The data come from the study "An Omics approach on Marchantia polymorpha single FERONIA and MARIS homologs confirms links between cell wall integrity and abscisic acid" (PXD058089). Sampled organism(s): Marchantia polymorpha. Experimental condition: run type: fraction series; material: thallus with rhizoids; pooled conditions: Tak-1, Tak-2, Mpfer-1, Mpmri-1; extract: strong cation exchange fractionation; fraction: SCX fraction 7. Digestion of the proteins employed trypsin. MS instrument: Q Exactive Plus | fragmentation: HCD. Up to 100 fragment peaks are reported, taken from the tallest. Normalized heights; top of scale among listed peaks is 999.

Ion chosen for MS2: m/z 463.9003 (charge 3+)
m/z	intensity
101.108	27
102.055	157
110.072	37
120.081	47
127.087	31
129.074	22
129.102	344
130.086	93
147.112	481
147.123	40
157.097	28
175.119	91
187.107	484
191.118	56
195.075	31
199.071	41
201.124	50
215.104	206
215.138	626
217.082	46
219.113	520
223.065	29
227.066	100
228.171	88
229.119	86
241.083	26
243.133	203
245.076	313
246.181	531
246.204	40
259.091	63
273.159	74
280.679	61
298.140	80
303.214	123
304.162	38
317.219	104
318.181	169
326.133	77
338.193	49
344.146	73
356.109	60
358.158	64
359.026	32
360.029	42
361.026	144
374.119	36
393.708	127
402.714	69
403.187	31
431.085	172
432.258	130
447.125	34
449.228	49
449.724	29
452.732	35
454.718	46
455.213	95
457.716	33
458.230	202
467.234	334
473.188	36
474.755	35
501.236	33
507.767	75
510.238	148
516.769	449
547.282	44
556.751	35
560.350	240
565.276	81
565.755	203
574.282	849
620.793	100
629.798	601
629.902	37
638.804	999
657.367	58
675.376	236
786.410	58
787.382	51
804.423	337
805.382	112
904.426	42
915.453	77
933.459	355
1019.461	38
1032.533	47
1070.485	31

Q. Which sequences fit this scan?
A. IEDVEEDKERK (99%)

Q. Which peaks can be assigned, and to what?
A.
mz,ion
101.11,imm K
102.06,imm E
129.10,y1-18
130.09,y1-17
147.11,y1
187.11,internal DV-28
201.12,internal VE-28
215.10,internal DV
215.14,a2
217.08,internal ED-28
227.07,internal ED-18
229.12,internal VE
241.08,internal EE-18
243.13,b2
245.08,internal ED
259.09,internal EE
280.68,y4^2+
303.21,y2
326.13,internal EDV-18
338.19,y5^2+
344.15,internal EDV
356.11,internal EED-18
358.16,b3
374.12,internal EED
393.71,y6-18^2+
402.71,y6^2+
432.26,y3
467.23,y7^2+
473.19,internal EDVE
507.77,y8-18^2+
516.77,y8^2+
560.35,y4
565.28,y9-18^2+
574.28,y9^2+
629.80,y10-18^2+
638.80,y10^2+
657.37,y5-18
675.38,y5
786.41,y6-18
804.42,y6
915.45,y7-18
933.46,y7
1032.53,y8